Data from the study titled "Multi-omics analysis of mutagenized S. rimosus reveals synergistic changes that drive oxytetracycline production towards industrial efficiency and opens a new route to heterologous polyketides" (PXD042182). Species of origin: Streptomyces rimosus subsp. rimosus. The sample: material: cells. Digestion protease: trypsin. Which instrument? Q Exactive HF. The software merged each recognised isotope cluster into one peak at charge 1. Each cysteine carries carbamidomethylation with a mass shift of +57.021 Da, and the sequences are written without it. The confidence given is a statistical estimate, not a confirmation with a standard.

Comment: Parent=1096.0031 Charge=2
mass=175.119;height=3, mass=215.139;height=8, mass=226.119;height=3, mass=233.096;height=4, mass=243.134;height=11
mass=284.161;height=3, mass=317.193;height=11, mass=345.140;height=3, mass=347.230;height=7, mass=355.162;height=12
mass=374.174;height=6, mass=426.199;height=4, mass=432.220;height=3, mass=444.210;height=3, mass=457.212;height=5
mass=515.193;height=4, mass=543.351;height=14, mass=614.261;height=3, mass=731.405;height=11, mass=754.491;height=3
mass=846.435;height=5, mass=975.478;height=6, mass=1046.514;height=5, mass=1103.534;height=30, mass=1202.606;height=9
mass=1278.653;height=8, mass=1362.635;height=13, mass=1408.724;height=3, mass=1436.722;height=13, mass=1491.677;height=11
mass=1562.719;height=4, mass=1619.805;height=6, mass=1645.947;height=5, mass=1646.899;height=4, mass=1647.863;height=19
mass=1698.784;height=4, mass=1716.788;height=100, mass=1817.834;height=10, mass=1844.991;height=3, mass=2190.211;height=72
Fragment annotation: 175.119 is y1+ | 215.139 is a2+ | 226.119 is internal PGA | 233.096 is internal MT | 243.134 is b2+ | 317.193 is y3+ | 355.162 is internal PGAE | 374.174 is b3+ | 432.220 is y4+ | 457.212 is b4-H2O+ | 515.193 is internal PGAEC | 614.261 is internal PGAECV | 731.405 is y7+ | 846.435 is y8+ | 975.478 is y9+ | 1046.514 is y10+ | 1103.534 is y11+ | 1202.606 is y12+ | 1362.635 is y13+ | 1491.677 is y14+ | 1562.719 is y15+ | 1698.784 is y17-H2O+ | 1716.788 is y17+ | 1817.834 is y18+
Matches:
1. EIMTPGAECVGAEDSVLDAAR - 99%
Modified residues: only the fixed ones
Calculated monoisotopic mass: 2189.9933 Da
Error: -0.7 ppm
Bonds covered: 15 of 20
Species: Streptomyces rimosus
Measured neutral mass: 2189.992 Da